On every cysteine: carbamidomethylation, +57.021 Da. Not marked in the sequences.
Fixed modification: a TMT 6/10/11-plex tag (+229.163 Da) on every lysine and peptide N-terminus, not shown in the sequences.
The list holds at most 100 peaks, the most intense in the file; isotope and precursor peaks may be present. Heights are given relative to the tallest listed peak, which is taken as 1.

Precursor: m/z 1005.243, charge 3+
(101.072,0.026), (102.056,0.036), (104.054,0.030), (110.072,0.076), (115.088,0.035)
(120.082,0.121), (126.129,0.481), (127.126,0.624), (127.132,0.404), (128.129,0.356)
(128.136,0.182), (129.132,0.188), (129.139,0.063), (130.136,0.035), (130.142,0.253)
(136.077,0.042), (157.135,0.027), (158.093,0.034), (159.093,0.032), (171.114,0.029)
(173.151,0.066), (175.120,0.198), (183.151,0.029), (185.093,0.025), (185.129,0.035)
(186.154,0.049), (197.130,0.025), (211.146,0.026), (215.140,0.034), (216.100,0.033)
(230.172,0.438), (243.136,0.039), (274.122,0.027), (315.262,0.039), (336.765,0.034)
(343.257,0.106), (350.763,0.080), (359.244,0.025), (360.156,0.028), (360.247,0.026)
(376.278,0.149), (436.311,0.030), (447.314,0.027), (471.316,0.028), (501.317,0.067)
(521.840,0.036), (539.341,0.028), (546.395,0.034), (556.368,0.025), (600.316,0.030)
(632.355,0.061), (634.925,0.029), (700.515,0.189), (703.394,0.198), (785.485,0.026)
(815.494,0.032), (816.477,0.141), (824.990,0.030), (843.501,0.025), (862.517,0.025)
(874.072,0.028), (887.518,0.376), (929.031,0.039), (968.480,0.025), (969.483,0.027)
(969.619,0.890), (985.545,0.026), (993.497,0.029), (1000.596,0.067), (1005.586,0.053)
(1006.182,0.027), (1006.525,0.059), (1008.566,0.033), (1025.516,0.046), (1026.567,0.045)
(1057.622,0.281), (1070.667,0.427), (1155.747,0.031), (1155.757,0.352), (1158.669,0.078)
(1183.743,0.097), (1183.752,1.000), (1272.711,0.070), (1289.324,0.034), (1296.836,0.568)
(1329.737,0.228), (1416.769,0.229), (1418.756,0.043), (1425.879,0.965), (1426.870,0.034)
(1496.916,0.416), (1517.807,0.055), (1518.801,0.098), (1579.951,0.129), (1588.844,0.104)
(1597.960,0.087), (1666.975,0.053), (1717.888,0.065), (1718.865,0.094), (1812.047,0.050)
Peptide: IKPGDTLIEATSGNTGIALAMAAAIR
Est. probability: 99%
Calculated mass: 3012.7047 Da; Explained intensity: 78%; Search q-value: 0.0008; Protein: Cysteine synthase (cysK1, Q0KDG7); Location: 64-89; Organism: Cupriavidus necator; Residues the ladder does not order: P3-D5, A24-I25
Labelled peaks: {"175.120": "y1 +R", "359.244": "y3 +AI", "501.317": "y5 +AA", "632.355": "y6 +M", "703.394": "y7 +A", "816.477": "y8 +L", "887.518": "y9 +A", "1000.596": "y10 +I", "1057.622": "y11 +G", "1158.669": "y12 +T", "1272.711": "y13 +N", "1329.737": "y14 +G", "1416.769": "y15 +S", "1517.807": "y16 +T", "1588.844": "y17 +A", "1717.888": "y18 +E", "343.257": "b1 +I", "700.515": "b2 +K", "350.763": "b2++", "969.619": "b5 +PGD", "1070.667": "b6 +T", "1183.743": "b7 +L", "1296.836": "b8 +I", "1425.879": "b9 +E", "1496.916": "b10 +A", "1597.960": "b11 +T", "158.093": "y1-NH3", "1579.951": "b11-H2O", "1666.975": "b12-H2O", "862.517": "b13-H2O++", "315.262": "a1", "1155.757": "a7", "157.135": "int. IA-CO", "171.114": "int. GI", "185.129": "int. IA", "197.130": "int. TL-H2O", "215.140": "int. TL", "216.100": "int. NT", "243.136": "int. IE", "274.122": "int. AMA", "102.056": "Imm-E", "104.054": "Imm-M", "230.172": "cleaved tag", "126.129": "reporter ion", "127.126": "reporter ion", "127.132": "reporter ion", "128.129": "reporter ion", "128.136": "reporter ion", "129.132": "reporter ion", "129.139": "reporter ion", "130.136": "reporter ion", "130.142": "reporter ion", "1426.870": "b9 isotope", "1518.801": "y16 isotope"}

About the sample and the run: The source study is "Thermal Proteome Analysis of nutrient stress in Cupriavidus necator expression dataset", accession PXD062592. The sample under study is from Cupriavidus necator H16. Conditions of this sample: strain: H16; material: cells. Cleavage enzyme: trypsin. Instrument | Q Exactive. Peaks come from MaxQuant's processed lists, in which most multiply charged fragments are given as 1+.